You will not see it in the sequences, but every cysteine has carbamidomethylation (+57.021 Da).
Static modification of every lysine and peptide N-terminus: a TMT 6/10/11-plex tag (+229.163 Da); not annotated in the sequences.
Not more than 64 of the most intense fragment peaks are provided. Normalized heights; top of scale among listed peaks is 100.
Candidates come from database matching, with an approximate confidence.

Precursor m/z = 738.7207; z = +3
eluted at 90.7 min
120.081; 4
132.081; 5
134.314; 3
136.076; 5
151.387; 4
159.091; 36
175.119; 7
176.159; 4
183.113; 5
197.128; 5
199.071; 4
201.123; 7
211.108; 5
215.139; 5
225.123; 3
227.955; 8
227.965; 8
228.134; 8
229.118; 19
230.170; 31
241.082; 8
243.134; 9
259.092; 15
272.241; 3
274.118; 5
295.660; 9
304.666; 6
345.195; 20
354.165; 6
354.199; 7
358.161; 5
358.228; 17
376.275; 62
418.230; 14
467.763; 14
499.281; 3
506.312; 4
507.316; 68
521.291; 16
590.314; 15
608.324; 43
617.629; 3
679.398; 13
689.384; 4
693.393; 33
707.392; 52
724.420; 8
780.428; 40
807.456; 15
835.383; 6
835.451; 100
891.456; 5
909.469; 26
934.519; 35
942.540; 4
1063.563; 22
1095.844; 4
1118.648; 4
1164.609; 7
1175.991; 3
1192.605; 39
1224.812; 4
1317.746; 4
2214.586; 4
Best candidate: QYSVQVEEIESWMK
Probability: 99%
Runners-up: none
Chemical formula: C94[13C]8H158N20[15N]2O30S
Monoisotopic mass: 2213.1444 Da
Bonds covered: 13 of 13
Protein match: Tiggrin (Tig, Q9VMD9)
Organism: Drosophila melanogaster
Peak assignments: 835.451 = b(5)+; 507.316 = y(2)+; 376.275 = y(1)+; 707.392 = b(4)+; 608.324 = b(3)+; 780.428 = y(4)+; 1192.605 = b(8)+; 159.091 = immonium W; 934.519 = b(6)+; 693.393 = y(3)+; 230.170 = tag ion; 909.469 = y(5)+; 1063.563 = b(7)+; 229.118 = int. VE; 358.228 = b(1)+; 521.291 = b(2)+; 590.314 = b(3)-H2O+; 259.092 = int. EE; 807.456 = a(5)+; 679.398 = a(4)+; 243.134 = int. EI; 241.082 = int. EE-H2O; 228.134 = int. VQ; 201.123 = int. VE-CO; 1164.609 = a(8)+; 358.161 = int. VEE; 215.139 = int. EI-CO; 274.118 = int. SW; 891.456 = y(5)-H2O+; 136.076 = immonium Y; 211.108 = int. VE-H2O; 689.384 = b(4)-H2O+; 225.123 = int. EI-H2O

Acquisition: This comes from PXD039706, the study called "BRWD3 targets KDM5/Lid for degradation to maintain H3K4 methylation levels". Sample: Drosophila melanogaster. Proteolysis: trypsin. Spectra were acquired by HCD fragmentation; the instrument was Orbitrap Fusion.